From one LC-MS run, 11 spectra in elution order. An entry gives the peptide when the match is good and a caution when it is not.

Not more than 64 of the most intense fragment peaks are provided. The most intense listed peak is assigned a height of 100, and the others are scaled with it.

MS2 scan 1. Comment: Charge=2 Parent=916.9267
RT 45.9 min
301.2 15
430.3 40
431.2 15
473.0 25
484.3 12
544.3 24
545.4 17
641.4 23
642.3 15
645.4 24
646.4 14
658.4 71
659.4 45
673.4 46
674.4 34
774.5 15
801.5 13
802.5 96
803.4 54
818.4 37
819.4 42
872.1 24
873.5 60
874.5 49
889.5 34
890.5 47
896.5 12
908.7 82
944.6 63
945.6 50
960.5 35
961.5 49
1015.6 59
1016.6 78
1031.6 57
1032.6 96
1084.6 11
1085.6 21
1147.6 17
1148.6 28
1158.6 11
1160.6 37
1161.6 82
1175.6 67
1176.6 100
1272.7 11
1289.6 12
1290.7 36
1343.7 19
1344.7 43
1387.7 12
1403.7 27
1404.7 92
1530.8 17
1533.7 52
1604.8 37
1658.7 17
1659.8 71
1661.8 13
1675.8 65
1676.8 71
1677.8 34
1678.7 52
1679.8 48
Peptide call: [TMT6plex]-AENEEAAAC[Carbamidomethyl]PAWER (99%)
Calculated monoisotopic mass: 1831.8362 Da | Protein match: Microtubule-associated protein 1A (MAP1A, P78559) | Protein positions: 2377-2390
Peak assignments:
301.2 15 = b1
430.3 40 = b2
431.2 15 = b2 isotope
473.0 25 = ?
484.3 12 = ?
544.3 24 = b3 or y4-NH3
545.4 17 = ?
641.4 23 = y5-NH3
642.3 15 = ?
645.4 24 = a4 or y11(2+)
646.4 14 = ?
658.4 71 = y5
659.4 45 = ?
673.4 46 = b4
674.4 34 = ?
774.5 15 = a5
801.5 13 = y6-NH3
802.5 96 = b5
803.4 54 = b5 isotope
818.4 37 = y6
819.4 42 = ?
872.1 24 = ?
873.5 60 = b6
874.5 49 = ?
889.5 34 = y7
890.5 47 = ?
896.5 12 = ?
908.7 82 = ?
944.6 63 = b7
945.6 50 = ?
960.5 35 = y8
961.5 49 = ?
1015.6 59 = b8
1016.6 78 = ?
1031.6 57 = y9
1032.6 96 = ?
1084.6 11 = ?
1085.6 21 = ?
1147.6 17 = a9
1148.6 28 = ?
1158.6 11 = b9-NH3
1160.6 37 = y10
1161.6 82 = ?
1175.6 67 = b9
1176.6 100 = ?
1272.7 11 = b10
1289.6 12 = y11
1290.7 36 = ?
1343.7 19 = b11
1344.7 43 = ?
1387.7 12 = ?
1403.7 27 = y12
1404.7 92 = ?
1530.8 17 = ?
1533.7 52 = ?
1604.8 37 = ?
1658.7 17 = b13
1659.8 71 = ?
1661.8 13 = ?
1675.8 65 = ?
1676.8 71 = ?
1677.8 34 = ?
1678.7 52 = ?
1679.8 48 = ?

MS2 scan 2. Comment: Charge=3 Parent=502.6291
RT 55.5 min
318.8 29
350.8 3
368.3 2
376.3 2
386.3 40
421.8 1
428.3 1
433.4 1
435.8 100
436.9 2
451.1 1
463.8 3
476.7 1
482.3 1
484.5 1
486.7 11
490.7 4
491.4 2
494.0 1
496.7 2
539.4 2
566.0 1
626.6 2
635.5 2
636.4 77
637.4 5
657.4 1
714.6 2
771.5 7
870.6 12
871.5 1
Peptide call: [TMT6plex]-SSPQAAVPYK[TMT6plex] (90%)
Calculated monoisotopic mass: 1504.8655 Da | Protein match: Activity-dependent neuroprotector homeobox protein (ADNP, Q9H2P0) | Protein positions: 607-616
Peak assignments:
318.8 29 = y3(2+)
350.8 3 = b5(2+)
368.3 2 = y4(2+)
376.3 2 = ?
386.3 40 = b6(2+) or b2-H2O
421.8 1 = ?
428.3 1 = ?
433.4 1 = ?
435.8 100 = b7(2+)
436.9 2 = ?
451.1 1 = ?
463.8 3 = ?
476.7 1 = ?
482.3 1 = ?
484.5 1 = ?
486.7 11 = ?
490.7 4 = ?
491.4 2 = ?
494.0 1 = ?
496.7 2 = ?
539.4 2 = ?
566.0 1 = ?
626.6 2 = ?
635.5 2 = ?
636.4 77 = y3
637.4 5 = y3 isotope
657.4 1 = ?
714.6 2 = ?
771.5 7 = b6
870.6 12 = b7
871.5 1 = b7 isotope

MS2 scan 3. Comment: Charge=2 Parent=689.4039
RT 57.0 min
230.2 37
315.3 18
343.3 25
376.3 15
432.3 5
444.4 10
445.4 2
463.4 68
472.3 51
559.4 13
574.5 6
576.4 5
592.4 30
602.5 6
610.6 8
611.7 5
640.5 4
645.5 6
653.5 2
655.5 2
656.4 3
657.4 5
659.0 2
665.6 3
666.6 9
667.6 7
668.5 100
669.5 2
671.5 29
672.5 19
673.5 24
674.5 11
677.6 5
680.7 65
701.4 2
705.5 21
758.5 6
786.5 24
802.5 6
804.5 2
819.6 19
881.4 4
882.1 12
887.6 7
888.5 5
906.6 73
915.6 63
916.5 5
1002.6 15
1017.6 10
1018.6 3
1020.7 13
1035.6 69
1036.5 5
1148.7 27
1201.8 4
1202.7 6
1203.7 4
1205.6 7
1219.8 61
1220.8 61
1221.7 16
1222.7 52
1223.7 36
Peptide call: [TMT6plex]-IESNLESK[TMT6plex] (99%)
Calculated monoisotopic mass: 1376.7917 Da | Protein match: Reticulon-4 (RTN4, Q9NQC3) | Protein positions: 412-419
Peak assignments:
230.2 37 = ?
315.3 18 = a1
343.3 25 = b1
376.3 15 = y1
432.3 5 = ?
444.4 10 = a2
445.4 2 = ?
463.4 68 = y2
472.3 51 = b2
559.4 13 = b3
574.5 6 = y3-H2O
576.4 5 = ?
592.4 30 = y3
602.5 6 = ?
610.6 8 = ?
611.7 5 = ?
640.5 4 = ?
645.5 6 = a4
653.5 2 = ?
655.5 2 = b4-H2O
656.4 3 = b4-NH3
657.4 5 = ?
659.0 2 = ?
665.6 3 = ?
666.6 9 = ?
667.6 7 = ?
668.5 100 = ?
669.5 2 = ?
671.5 29 = ?
672.5 19 = ?
673.5 24 = b4
674.5 11 = b4 isotope
677.6 5 = ?
680.7 65 = prec-H2O(2+)
701.4 2 = ?
705.5 21 = y4
758.5 6 = a5
786.5 24 = b5
802.5 6 = y5-NH3
804.5 2 = ?
819.6 19 = y5
881.4 4 = ?
882.1 12 = ?
887.6 7 = a6
888.5 5 = ?
906.6 73 = y6
915.6 63 = b6
916.5 5 = b6 isotope
1002.6 15 = b7
1017.6 10 = y7-H2O
1018.6 3 = ?
1020.7 13 = ?
1035.6 69 = y7
1036.5 5 = y7 isotope
1148.7 27 = ?
1201.8 4 = ?
1202.7 6 = ?
1203.7 4 = ?
1205.6 7 = ?
1219.8 61 = ?
1220.8 61 = ?
1221.7 16 = ?
1222.7 52 = ?
1223.7 36 = ?

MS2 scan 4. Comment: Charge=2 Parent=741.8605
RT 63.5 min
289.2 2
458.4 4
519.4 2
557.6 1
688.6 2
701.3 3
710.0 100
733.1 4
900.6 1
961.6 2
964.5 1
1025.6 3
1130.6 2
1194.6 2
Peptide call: [TMT6plex]-LDVMM[Oxidation]ETENR (80%); else [TMT6plex]-LDVM[Oxidation]METENR (10%)
Too few site-determining ions to place the modification firmly.
Protein match: Lysosomal alpha-glucosidase (GAA, P10253) | Protein positions: 169-178
Peak assignments for the leading candidate:
289.2 2 = y2
458.4 4 = b2
519.4 2 = y4
557.6 1 = ?
688.6 2 = b4
701.3 3 = ?
710.0 100 = ?
733.1 4 = prec-H2O(2+)
900.6 1 = ?
961.6 2 = ?
964.5 1 = b6
1025.6 3 = y8
1130.6 2 = ?
1194.6 2 = b8

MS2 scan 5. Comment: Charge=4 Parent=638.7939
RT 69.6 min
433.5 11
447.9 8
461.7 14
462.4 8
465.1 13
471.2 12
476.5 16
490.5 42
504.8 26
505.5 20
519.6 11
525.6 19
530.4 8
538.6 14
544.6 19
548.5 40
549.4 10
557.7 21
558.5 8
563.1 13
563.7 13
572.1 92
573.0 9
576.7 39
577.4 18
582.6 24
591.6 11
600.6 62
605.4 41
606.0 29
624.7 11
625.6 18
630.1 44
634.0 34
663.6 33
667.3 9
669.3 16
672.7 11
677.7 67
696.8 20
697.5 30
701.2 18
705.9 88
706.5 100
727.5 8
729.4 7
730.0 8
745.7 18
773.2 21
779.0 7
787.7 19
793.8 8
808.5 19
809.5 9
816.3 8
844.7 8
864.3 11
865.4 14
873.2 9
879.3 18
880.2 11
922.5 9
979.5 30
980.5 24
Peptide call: [Acetyl]-M[Oxidation]M[Oxidation]DQARSAFSNLFGGEPLSYTR (90%)
Calculated monoisotopic mass: 2551.1472 Da | Protein match: Transferrin receptor protein 1 (TFRC, P02786) | Protein positions: 1-22
Peak assignments:
433.5 11 = ?
447.9 8 = b7(2+)
461.7 14 = ?
462.4 8 = ?
465.1 13 = ?
471.2 12 = ?
476.5 16 = ?
490.5 42 = y9(2+)
504.8 26 = ?
505.5 20 = ?
519.6 11 = ?
525.6 19 = ?
530.4 8 = ?
538.6 14 = ?
544.6 19 = ?
548.5 40 = ?
549.4 10 = ?
557.7 21 = ?
558.5 8 = ?
563.1 13 = ?
563.7 13 = ?
572.1 92 = ?
573.0 9 = ?
576.7 39 = ?
577.4 18 = ?
582.6 24 = ?
591.6 11 = ?
600.6 62 = b10(2+)
605.4 41 = ?
606.0 29 = ?
624.7 11 = ?
625.6 18 = ?
630.1 44 = ?
634.0 34 = ?
663.6 33 = ?
667.3 9 = ?
669.3 16 = ?
672.7 11 = ?
677.7 67 = y12(2+)
696.8 20 = ?
697.5 30 = ?
701.2 18 = ?
705.9 88 = ?
706.5 100 = ?
727.5 8 = ?
729.4 7 = ?
730.0 8 = ?
745.7 18 = ?
773.2 21 = ?
779.0 7 = ?
787.7 19 = b13(2+)
793.8 8 = ?
808.5 19 = ?
809.5 9 = ?
816.3 8 = ?
844.7 8 = ?
864.3 11 = ?
865.4 14 = y7
873.2 9 = ?
879.3 18 = ?
880.2 11 = ?
922.5 9 = y8
979.5 30 = y9
980.5 24 = ?

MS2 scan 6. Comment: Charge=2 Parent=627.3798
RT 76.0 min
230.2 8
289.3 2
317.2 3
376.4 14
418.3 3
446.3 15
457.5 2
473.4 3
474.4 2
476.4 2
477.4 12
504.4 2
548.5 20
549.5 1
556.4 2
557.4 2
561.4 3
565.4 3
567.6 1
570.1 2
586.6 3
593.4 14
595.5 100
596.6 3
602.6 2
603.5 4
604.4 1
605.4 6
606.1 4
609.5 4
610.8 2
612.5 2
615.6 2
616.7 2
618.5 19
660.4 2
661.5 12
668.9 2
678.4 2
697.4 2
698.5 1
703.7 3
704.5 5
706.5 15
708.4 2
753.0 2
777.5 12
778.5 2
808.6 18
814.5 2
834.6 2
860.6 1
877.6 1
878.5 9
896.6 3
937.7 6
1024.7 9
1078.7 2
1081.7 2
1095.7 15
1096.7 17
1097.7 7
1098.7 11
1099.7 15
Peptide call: [TMT6plex]-SEFLATK[TMT6plex] (99%)
Calculated monoisotopic mass: 1252.7433 Da | Protein match: Protein mono-ADP-ribosyltransferase PARP9 (PARP9, Q8IXQ6) | Protein positions: 362-368
Peak assignments:
230.2 8 = ?
289.3 2 = ?
317.2 3 = b1
376.4 14 = y1
418.3 3 = a2
446.3 15 = b2
457.5 2 = ?
473.4 3 = ?
474.4 2 = ?
476.4 2 = ?
477.4 12 = y2
504.4 2 = ?
548.5 20 = y3
549.5 1 = y3 isotope
556.4 2 = ?
557.4 2 = ?
561.4 3 = ?
565.4 3 = a3
567.6 1 = ?
570.1 2 = ?
586.6 3 = ?
593.4 14 = b3
595.5 100 = ?
596.6 3 = ?
602.6 2 = ?
603.5 4 = ?
604.4 1 = ?
605.4 6 = ?
606.1 4 = ?
609.5 4 = ?
610.8 2 = ?
612.5 2 = ?
615.6 2 = ?
616.7 2 = ?
618.5 19 = prec-H2O(2+)
660.4 2 = ?
661.5 12 = y4
668.9 2 = ?
678.4 2 = a4
697.4 2 = ?
698.5 1 = ?
703.7 3 = ?
704.5 5 = ?
706.5 15 = b4
708.4 2 = ?
753.0 2 = ?
777.5 12 = b5
778.5 2 = b5 isotope
808.6 18 = y5
814.5 2 = ?
834.6 2 = ?
860.6 1 = ?
877.6 1 = ?
878.5 9 = b6
896.6 3 = ?
937.7 6 = y6
1024.7 9 = ?
1078.7 2 = ?
1081.7 2 = ?
1095.7 15 = ?
1096.7 17 = ?
1097.7 7 = ?
1098.7 11 = ?
1099.7 15 = ?

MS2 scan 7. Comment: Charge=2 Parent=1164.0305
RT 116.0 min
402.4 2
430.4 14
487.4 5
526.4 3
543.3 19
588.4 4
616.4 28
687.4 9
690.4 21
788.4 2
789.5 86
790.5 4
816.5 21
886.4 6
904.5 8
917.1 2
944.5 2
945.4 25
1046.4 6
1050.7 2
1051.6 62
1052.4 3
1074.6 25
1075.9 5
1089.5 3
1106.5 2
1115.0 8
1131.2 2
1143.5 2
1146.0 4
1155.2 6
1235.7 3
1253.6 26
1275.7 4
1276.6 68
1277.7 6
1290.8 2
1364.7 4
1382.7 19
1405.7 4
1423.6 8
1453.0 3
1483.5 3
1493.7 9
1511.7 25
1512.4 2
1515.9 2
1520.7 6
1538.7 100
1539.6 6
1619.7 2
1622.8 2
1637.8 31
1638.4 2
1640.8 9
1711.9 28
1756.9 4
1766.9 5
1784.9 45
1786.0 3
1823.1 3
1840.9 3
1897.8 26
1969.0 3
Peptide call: [TMT6plex]-AEGEAEEESDFDVFPSSPR (99%)
Calculated monoisotopic mass: 2326.0440 Da | Protein match: Hsp90 co-chaperone Cdc37-like 1 (CDC37L1, Q7L3B6) | Protein positions: 16-34
Peak assignments:
402.4 2 = a2
430.4 14 = b2
487.4 5 = b3
526.4 3 = ?
543.3 19 = y5
588.4 4 = a4
616.4 28 = b4
687.4 9 = b5
690.4 21 = y6
788.4 2 = a6
789.5 86 = y7
790.5 4 = y7 isotope
816.5 21 = b6
886.4 6 = ?
904.5 8 = y8
917.1 2 = ?
944.5 2 = ?
945.4 25 = b7
1046.4 6 = a8
1050.7 2 = ?
1051.6 62 = y9
1052.4 3 = y9 isotope
1074.6 25 = b8
1075.9 5 = ?
1089.5 3 = ?
1106.5 2 = ?
1115.0 8 = ?
1131.2 2 = ?
1143.5 2 = b9-H2O
1146.0 4 = ?
1155.2 6 = prec-H2O(2+)
1235.7 3 = y11-H2O
1253.6 26 = y11
1275.7 4 = ?
1276.6 68 = b10
1277.7 6 = b10 isotope
1290.8 2 = ?
1364.7 4 = y12-H2O
1382.7 19 = y12
1405.7 4 = b11-H2O
1423.6 8 = b11
1453.0 3 = ?
1483.5 3 = ?
1493.7 9 = y13-H2O
1511.7 25 = y13
1512.4 2 = ?
1515.9 2 = ?
1520.7 6 = b12-H2O
1538.7 100 = b12
1539.6 6 = b12 isotope
1619.7 2 = b13-H2O
1622.8 2 = y14-H2O
1637.8 31 = b13
1638.4 2 = ?
1640.8 9 = y14
1711.9 28 = y15
1756.9 4 = a14
1766.9 5 = b14-H2O
1784.9 45 = b14
1786.0 3 = b14 isotope
1823.1 3 = ?
1840.9 3 = y16
1897.8 26 = y17
1969.0 3 = b16

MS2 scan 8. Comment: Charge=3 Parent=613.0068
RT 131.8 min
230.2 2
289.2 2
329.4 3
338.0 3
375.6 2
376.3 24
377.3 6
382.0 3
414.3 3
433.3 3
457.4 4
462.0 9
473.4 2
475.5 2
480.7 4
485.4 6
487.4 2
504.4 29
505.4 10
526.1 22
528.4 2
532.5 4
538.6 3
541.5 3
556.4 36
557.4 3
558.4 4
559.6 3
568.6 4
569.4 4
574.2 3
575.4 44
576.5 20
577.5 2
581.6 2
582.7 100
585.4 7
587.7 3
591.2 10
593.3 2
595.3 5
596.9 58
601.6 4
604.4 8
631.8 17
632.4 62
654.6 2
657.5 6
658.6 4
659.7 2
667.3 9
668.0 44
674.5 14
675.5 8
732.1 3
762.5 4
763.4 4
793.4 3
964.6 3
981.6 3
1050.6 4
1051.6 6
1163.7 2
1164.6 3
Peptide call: [TMT6plex]-AAQDFC[Carbamidomethyl]QLVAQK[TMT6plex] (99%)
Calculated monoisotopic mass: 1835.9969 Da | Protein match: Dehydrodolichyl diphosphate synthase complex subunit NUS1 (NUS1, Q96E22) | Protein positions: 203-214
Peak assignments:
230.2 2 = ?
289.2 2 = ?
329.4 3 = ?
338.0 3 = ?
375.6 2 = ?
376.3 24 = y1
377.3 6 = y1 isotope
382.0 3 = ?
414.3 3 = ?
433.3 3 = ?
457.4 4 = ?
462.0 9 = b6(2+)
473.4 2 = ?
475.5 2 = ?
480.7 4 = ?
485.4 6 = ?
487.4 2 = y2-NH3
504.4 29 = y2
505.4 10 = y2 isotope
526.1 22 = b7(2+)
528.4 2 = ?
532.5 4 = ?
538.6 3 = y7(2+)
541.5 3 = ?
556.4 36 = ?
557.4 3 = ?
558.4 4 = y3-NH3
559.6 3 = ?
568.6 4 = ?
569.4 4 = ?
574.2 3 = ?
575.4 44 = y3
576.5 20 = y3 isotope
577.5 2 = ?
581.6 2 = ?
582.7 100 = b8(2+)
585.4 7 = ?
587.7 3 = ?
591.2 10 = ?
593.3 2 = ?
595.3 5 = ?
596.9 58 = ?
601.6 4 = ?
604.4 8 = ?
631.8 17 = b9(2+)
632.4 62 = ?
654.6 2 = ?
657.5 6 = y4-NH3
658.6 4 = ?
659.7 2 = ?
667.3 9 = b10(2+)
668.0 44 = ?
674.5 14 = y4
675.5 8 = ?
732.1 3 = ?
762.5 4 = b5
763.4 4 = ?
793.4 3 = ?
964.6 3 = ?
981.6 3 = ?
1050.6 4 = b7
1051.6 6 = ?
1163.7 2 = b8
1164.6 3 = ?

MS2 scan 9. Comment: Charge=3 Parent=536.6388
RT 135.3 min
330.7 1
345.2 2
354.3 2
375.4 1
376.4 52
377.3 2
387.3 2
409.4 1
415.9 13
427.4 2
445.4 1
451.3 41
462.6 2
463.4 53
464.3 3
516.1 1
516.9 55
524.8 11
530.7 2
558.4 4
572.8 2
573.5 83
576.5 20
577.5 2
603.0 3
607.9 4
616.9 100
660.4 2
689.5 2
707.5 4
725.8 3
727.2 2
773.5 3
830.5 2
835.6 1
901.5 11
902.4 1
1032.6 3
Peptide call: [TMT6plex]-AC[Carbamidomethyl]QALGAMLSK[TMT6plex] (99%)
Calculated monoisotopic mass: 1606.8941 Da | Protein match: Negative elongation factor C/D (NELFCD, Q8IXH7) | Protein positions: 292-302
Peak assignments:
330.7 1 = ?
345.2 2 = ?
354.3 2 = y4(2+)
375.4 1 = ?
376.4 52 = y1
377.3 2 = y1 isotope
387.3 2 = ?
409.4 1 = ?
415.9 13 = b6(2+)
427.4 2 = ?
445.4 1 = ?
451.3 41 = b7(2+)
462.6 2 = ?
463.4 53 = y2
464.3 3 = y2 isotope
516.1 1 = ?
516.9 55 = b8(2+)
524.8 11 = ?
530.7 2 = ?
558.4 4 = y3-H2O
572.8 2 = ?
573.5 83 = b9(2+)
576.5 20 = y3
577.5 2 = y3 isotope
603.0 3 = ?
607.9 4 = b10-H2O(2+)
616.9 100 = b10(2+)
660.4 2 = b4
689.5 2 = y4-H2O
707.5 4 = y4
725.8 3 = ?
727.2 2 = ?
773.5 3 = b5
830.5 2 = b6
835.6 1 = y6
901.5 11 = b7
902.4 1 = b7 isotope
1032.6 3 = b8

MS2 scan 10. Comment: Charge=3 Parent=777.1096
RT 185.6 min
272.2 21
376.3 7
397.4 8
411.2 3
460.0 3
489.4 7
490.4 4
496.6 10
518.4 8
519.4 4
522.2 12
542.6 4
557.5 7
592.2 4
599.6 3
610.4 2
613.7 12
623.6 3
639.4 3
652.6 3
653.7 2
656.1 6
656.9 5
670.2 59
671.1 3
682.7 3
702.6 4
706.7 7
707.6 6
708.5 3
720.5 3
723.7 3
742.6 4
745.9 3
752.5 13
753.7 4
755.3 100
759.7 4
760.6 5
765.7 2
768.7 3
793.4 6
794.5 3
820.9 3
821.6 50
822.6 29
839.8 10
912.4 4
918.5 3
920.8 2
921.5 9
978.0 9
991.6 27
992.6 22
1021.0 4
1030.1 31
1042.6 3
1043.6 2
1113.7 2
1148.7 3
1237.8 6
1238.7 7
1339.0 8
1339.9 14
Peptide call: [TMT6plex]-DLHILPPPLIPTPPPDDPR (90%)
Calculated monoisotopic mass: 2328.3045 Da | Protein match: Sorting nexin-15 (SNX15, Q9NRS6) | Protein positions: 137-155
Peak assignments:
272.2 21 = y2
376.3 7 = ?
397.4 8 = y7(2+)
411.2 3 = ?
460.0 3 = b6(2+)
489.4 7 = ?
490.4 4 = ?
496.6 10 = y9(2+)
518.4 8 = ?
519.4 4 = ?
522.2 12 = ?
542.6 4 = ?
557.5 7 = ?
592.2 4 = ?
599.6 3 = ?
610.4 2 = ?
613.7 12 = b9(2+)
623.6 3 = ?
639.4 3 = ?
652.6 3 = ?
653.7 2 = ?
656.1 6 = ?
656.9 5 = ?
670.2 59 = b10(2+)
671.1 3 = ?
682.7 3 = ?
702.6 4 = ?
706.7 7 = y13(2+)
707.6 6 = ?
708.5 3 = ?
720.5 3 = ?
723.7 3 = ?
742.6 4 = ?
745.9 3 = ?
752.5 13 = ?
753.7 4 = ?
755.3 100 = y14(2+)
759.7 4 = ?
760.6 5 = ?
765.7 2 = ?
768.7 3 = ?
793.4 6 = y7
794.5 3 = y7 isotope
820.9 3 = ?
821.6 50 = b5
822.6 29 = b5 isotope
839.8 10 = ?
912.4 4 = ?
918.5 3 = b6
920.8 2 = ?
921.5 9 = ?
978.0 9 = ?
991.6 27 = y9
992.6 22 = y9 isotope
1021.0 4 = ?
1030.1 31 = ?
1042.6 3 = ?
1043.6 2 = ?
1113.7 2 = ?
1148.7 3 = ?
1237.8 6 = ?
1238.7 7 = ?
1339.0 8 = b10
1339.9 14 = ?

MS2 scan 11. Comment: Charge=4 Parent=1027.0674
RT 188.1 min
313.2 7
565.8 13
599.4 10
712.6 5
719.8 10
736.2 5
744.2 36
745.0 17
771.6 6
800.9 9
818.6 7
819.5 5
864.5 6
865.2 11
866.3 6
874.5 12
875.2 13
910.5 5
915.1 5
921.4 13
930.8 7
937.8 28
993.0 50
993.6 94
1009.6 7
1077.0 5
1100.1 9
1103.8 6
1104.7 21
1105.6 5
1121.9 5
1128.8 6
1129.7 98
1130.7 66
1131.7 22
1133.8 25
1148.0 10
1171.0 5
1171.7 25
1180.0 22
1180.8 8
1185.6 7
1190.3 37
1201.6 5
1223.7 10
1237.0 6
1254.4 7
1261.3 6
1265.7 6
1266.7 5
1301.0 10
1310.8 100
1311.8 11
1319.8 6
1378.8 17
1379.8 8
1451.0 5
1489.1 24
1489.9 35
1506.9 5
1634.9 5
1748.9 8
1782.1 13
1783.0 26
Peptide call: [TMT6plex]-ILQMEEEYIQQLC[Carbamidomethyl]EDIIQLK[TMT6plex]PDVVITEK[TMT6plex] (99%)
Calculated monoisotopic mass: 4104.2347 Da | Protein match: T-complex protein 1 subunit gamma (CCT3, P49368) | Protein positions: 267-294
Peak assignments:
313.2 7 = ?
565.8 13 = y8(2+)
599.4 10 = ?
712.6 5 = ?
719.8 10 = ?
736.2 5 = ?
744.2 36 = y9(2+)
745.0 17 = ?
771.6 6 = ?
800.9 9 = y10(2+)
818.6 7 = y5
819.5 5 = ?
864.5 6 = y11(2+)
865.2 11 = ?
866.3 6 = ?
874.5 12 = b12(2+)
875.2 13 = ?
910.5 5 = ?
915.1 5 = ?
921.4 13 = y12(2+)
930.8 7 = ?
937.8 28 = ?
993.0 50 = ?
993.6 94 = ?
1009.6 7 = ?
1077.0 5 = ?
1100.1 9 = y15(2+)
1103.8 6 = ?
1104.7 21 = ?
1105.6 5 = ?
1121.9 5 = ?
1128.8 6 = ?
1129.7 98 = y8
1130.7 66 = y8 isotope
1131.7 22 = ?
1133.8 25 = ?
1148.0 10 = ?
1171.0 5 = ?
1171.7 25 = ?
1180.0 22 = y16(2+)
1180.8 8 = ?
1185.6 7 = ?
1190.3 37 = ?
1201.6 5 = ?
1223.7 10 = ?
1237.0 6 = ?
1254.4 7 = ?
1261.3 6 = ?
1265.7 6 = b8
1266.7 5 = b8 isotope
1301.0 10 = ?
1310.8 100 = ?
1311.8 11 = ?
1319.8 6 = ?
1378.8 17 = b9
1379.8 8 = b9 isotope
1451.0 5 = ?
1489.1 24 = b20(2+)
1489.9 35 = b10-NH3
1506.9 5 = b10
1634.9 5 = b11
1748.9 8 = ?
1782.1 13 = ?
1783.0 26 = ?

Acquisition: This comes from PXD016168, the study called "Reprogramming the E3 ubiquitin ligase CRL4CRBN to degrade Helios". Taxon: Homo sapiens. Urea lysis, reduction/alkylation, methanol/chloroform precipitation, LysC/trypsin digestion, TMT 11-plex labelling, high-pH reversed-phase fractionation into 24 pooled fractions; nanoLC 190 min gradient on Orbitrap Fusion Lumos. Conditions of this sample: run type: fraction series; strain: Jurkat; material: cells; health: T-cell acute lymphoblastic leukemia cell line; time: 4 hours; tmt channels: vehicle (DMSO) x3, ALV1 1 µM, ALV2 1 µM; fraction: 19. Protease: trypsin. Which instrument and fragmentation? Orbitrap Fusion Lumos and CID. Fragment masses are of low resolution, good to about 0.5 m/z.